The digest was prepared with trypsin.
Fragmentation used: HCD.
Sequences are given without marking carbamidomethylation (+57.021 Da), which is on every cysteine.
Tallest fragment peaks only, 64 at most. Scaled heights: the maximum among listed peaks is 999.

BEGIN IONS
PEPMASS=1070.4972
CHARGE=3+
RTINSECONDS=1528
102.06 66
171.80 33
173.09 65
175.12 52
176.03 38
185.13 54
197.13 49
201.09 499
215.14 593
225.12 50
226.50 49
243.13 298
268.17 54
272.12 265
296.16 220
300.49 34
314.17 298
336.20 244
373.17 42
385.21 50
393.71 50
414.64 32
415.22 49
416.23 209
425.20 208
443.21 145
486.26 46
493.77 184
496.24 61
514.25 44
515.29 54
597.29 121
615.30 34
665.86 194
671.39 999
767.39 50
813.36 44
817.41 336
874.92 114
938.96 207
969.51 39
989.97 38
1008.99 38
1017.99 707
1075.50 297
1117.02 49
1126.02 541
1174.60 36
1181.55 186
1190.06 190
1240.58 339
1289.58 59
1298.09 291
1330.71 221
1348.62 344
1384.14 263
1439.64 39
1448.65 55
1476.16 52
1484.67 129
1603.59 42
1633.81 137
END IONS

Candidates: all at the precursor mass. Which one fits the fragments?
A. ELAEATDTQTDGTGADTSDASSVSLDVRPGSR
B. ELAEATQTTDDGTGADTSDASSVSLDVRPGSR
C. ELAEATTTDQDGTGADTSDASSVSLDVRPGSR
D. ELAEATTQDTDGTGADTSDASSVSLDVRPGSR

A = ELAEATDTQTDGTGADTSDASSVSLDVRPGSR.

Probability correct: 99%
Peak annotations:
102.06,a1
173.09,AT internal
175.12,y1
185.13,LA internal
201.09,AE internal
215.14,a2
225.12,b2-H2O
243.13,b2
272.12,AEA internal
296.16,b3-H2O
314.17,b3
336.20,y6++
373.17,AEAT internal
385.21,LAEA internal
393.71,y7++
415.22,a4
416.23,y4
425.20,b4-H2O
443.21,b4
486.26,a5
493.77,y9++
496.24,b5-H2O
514.25,b5
597.29,b6-H2O
615.30,b6
665.86,y13++
671.39,y6
813.36,b8-H2O
817.41,y16++
874.92,y17++
938.96,y19++
969.51,y9-NH3
1008.99,y21-H2O++
1017.99,y21++
1075.50,y22++
1117.02,y23-H2O++
1126.02,y23++
1181.55,y24-NH3++
1190.06,y24++
1240.58,y25++
1289.58,y26-NH3++
1298.09,y26++
1330.71,y13
1348.62,y27++
1384.14,y28++
1439.64,y29-H2O++
1448.65,y29++
1633.81,y16